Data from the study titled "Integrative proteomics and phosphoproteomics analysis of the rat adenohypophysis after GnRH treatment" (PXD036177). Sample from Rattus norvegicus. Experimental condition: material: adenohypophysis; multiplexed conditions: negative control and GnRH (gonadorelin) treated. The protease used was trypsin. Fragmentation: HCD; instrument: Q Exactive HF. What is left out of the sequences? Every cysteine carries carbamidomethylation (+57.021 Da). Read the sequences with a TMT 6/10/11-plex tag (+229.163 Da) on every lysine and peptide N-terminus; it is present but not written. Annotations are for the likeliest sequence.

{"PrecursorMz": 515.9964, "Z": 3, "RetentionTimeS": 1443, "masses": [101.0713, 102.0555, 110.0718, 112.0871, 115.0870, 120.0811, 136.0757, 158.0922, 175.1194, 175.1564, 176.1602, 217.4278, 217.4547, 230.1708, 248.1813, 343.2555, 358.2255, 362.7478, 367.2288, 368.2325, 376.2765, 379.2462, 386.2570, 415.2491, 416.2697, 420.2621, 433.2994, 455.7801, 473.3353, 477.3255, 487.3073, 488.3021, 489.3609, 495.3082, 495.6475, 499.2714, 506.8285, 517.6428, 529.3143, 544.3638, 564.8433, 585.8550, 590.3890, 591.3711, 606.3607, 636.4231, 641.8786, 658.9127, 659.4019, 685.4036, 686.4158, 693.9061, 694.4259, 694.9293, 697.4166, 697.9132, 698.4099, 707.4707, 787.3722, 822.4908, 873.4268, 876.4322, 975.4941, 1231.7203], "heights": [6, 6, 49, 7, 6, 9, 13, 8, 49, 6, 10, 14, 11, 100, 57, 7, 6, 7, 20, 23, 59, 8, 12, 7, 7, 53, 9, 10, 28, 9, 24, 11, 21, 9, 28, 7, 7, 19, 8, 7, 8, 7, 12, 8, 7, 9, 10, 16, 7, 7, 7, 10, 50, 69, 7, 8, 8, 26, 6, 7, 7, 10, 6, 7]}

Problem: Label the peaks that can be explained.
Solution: 230.1708 whole tag, 376.2765 y1, 420.2621 b3^2, 110.0718 imm(H), 707.4707 y4, 489.3609 y2, 367.2288 b1, 455.7801 b4^2, 120.0811 imm(F), 636.4231 y3, 529.3143 b5^2, 822.4908 y5, 585.8550 b6^2, 362.7478 b2^2

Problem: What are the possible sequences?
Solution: {"HKDAFLK": 0.99}

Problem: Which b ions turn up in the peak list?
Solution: b1, b2, b3, b4, b5 and b6.

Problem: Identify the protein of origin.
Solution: Dihydrolipoyllysine-residue succinyltransferase component of 2-oxoglutarate dehydrogenase complex, mitochondrial (Dlst, Q01205), residues 267 to 273.

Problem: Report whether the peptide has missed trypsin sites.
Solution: 1 found, after K2.

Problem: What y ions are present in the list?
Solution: y1, y2, y3, y4 and y5.